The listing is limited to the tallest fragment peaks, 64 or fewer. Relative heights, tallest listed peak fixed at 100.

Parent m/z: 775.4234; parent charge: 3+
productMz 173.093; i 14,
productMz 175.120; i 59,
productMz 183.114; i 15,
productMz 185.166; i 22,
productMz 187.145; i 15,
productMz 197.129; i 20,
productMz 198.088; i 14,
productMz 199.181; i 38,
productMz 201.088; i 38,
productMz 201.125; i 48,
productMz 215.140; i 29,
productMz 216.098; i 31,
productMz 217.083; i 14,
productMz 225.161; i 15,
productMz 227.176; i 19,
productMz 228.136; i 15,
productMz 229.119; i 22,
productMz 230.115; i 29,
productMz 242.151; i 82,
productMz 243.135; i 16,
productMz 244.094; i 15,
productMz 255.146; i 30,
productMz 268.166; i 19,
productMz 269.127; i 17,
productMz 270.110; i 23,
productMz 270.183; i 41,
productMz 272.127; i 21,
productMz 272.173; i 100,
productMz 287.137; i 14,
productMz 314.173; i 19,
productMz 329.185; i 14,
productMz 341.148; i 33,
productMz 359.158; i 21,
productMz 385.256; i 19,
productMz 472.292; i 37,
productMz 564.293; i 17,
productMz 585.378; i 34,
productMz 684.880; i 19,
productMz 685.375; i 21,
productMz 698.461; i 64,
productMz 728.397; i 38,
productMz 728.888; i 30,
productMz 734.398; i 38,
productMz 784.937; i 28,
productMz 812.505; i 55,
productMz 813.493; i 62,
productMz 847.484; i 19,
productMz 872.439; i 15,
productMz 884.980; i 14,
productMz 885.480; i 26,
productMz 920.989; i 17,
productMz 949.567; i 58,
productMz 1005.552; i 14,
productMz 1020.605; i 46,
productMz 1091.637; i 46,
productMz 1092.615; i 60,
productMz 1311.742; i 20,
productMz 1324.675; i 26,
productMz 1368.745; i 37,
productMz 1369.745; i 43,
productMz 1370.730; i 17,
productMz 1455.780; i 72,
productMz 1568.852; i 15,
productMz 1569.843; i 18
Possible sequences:
1. GVIQSAAELSGGYAAHNLLSLPR (confidence 99%)
Modified residues: none
Calculated monoisotopic mass: 2323.2284 Da
Precursor mass error: +8.6 ppm
Explained intensity: 73%
Bonds covered: 16 of 22
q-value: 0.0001
Neutral mass: 2323.248 Da
Residues whose order the peaks leave open: G1-I3, Q4-A6, A7-E8, G12-Y13
Peak identities:
173.093 → internal AE-CO
175.120 → y1
183.114 → internal LS-H2O
198.088 → internal QS-H2O
199.181 → internal LL-CO
201.088 → internal AE
201.125 → internal LS
215.140 → internal EL-CO
216.098 → internal QS
227.176 → internal LL
228.136 → y4-NH3 2+
230.115 → internal SAA
242.151 → internal IQ
243.135 → internal EL
255.146 → y2-NH3
269.127 → internal QSA-H2O
270.183 → b3
272.127 → internal AAE
272.173 → y2
287.137 → internal QSA
314.173 → internal AEL
329.185 → internal IQS
359.158 → internal SAAE
385.256 → y3
472.292 → y4
585.378 → y5
684.880 → y13 2+
698.461 → y6
728.397 → y14 2+
784.937 → y15 2+
812.505 → y7
884.980 → y17 2+
885.480 → y17 2+ isotope
949.567 → y8
1020.605 → y9
1091.637 → y10
1311.742 → y12
1368.745 → y13
1369.745 → y13 isotope
1455.780 → y14
1568.852 → y15
1569.843 → y15 isotope

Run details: Species listed for the study: Candidatus Kuenenia stuttgartensis and Candidatus Brocadia sapporoensis. Experimental condition: material: enrichment culture biomass. Cleaved with trypsin. MS/MS on Q Exactive, fragmentation by HCD.